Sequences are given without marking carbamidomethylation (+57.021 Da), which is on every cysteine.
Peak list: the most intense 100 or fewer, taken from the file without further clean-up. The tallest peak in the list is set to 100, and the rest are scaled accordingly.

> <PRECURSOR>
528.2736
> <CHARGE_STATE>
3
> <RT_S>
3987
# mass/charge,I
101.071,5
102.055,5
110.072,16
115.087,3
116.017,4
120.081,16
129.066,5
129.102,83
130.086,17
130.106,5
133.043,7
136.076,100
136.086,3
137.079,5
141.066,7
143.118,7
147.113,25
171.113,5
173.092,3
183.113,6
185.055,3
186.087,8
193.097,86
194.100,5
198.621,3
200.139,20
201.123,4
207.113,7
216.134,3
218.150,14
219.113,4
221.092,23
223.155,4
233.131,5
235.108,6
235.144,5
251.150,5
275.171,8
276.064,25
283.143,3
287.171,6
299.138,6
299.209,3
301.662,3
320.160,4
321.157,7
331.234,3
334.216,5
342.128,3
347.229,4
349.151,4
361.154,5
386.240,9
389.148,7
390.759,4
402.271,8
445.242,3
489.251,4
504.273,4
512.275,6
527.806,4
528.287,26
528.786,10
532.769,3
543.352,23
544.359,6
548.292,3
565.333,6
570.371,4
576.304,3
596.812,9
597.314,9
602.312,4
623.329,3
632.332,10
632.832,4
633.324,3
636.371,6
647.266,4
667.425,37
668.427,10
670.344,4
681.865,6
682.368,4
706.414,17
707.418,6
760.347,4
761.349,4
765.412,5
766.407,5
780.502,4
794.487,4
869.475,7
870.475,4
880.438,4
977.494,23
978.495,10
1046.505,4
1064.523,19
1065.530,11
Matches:
1. GYVAKSPDEAYAIAK (near certain)
Modified residues: none; Calculated mass: 1581.8039 Da; Mass error: -3.1 ppm; Share of listed intensity explained: 60%; Bond coverage: 13 of 14; From protein: Succinate--CoA ligase [ADP-forming] subunit beta, mitochondrial (SUCLA2, Q9P2R7); Stretches of unproven order: G1-Y2
Matched peaks: 136.076 -> immonium Y; 193.097 -> a_2; 129.102 -> y_1-H2O; 147.113 -> y_1; 977.494 -> y_9; 221.092 -> b_2; 200.139 -> y_2-H2O; 1064.523 -> y_10; 130.086 -> y_1-NH3; 218.150 -> y_2; 1065.530 -> y_10 M+1; 978.495 -> y_9 M+1; 632.332 -> y_12²⁺; 596.812 -> y_11²⁺; 386.240 -> internal VAKS; 597.314 -> y_11²⁺ M+1; 402.271 -> y_4; 207.113 -> internal AY-CO; 143.118 -> internal VA-CO; 681.865 -> y_13²⁺; 287.171 -> internal AKS; 235.108 -> internal AY; 565.333 -> y_5; 636.371 -> y_6; 765.412 -> y_7; 194.100 -> a_2 M+1; 102.055 -> immonium E; 137.079 -> immonium Y M+1; 171.113 -> internal VA; 130.106 -> y_1-H2O M+1; 489.251 -> y_9²⁺; 320.160 -> b_3; 880.438 -> y_8; 682.368 -> y_13²⁺ M+1; 1046.505 -> y_10-H2O; 201.123 -> y_2-NH3; 647.266 -> internal PDEAYA; 632.832 -> y_12²⁺ M+1; 331.234 -> y_3; 532.769 -> y_10²⁺; 216.134 -> internal KS; 299.209 -> internal VAK; 623.329 -> y_12-H2O²⁺; 342.128 -> internal PDE
Likely interfering peptide: GGAYYPVTVK (2+), giving 186.087 -> b_3; 347.229 -> y_3; 349.151 -> b_4; 543.352 -> y_5; 706.414 -> y_6; 869.475 -> y_7

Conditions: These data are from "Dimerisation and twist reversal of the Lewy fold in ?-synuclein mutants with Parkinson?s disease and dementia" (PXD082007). In terms of species, the sample is from Homo sapiens. Recorded for this sample: material: brain; extract: sarkosyl-insoluble fraction; clinical group: Parkinson's disease; method: label-free LC-MS/MS, Q Exactive Plus. Digestion of the proteins employed trypsin. Ion dissociation was performed by HCD.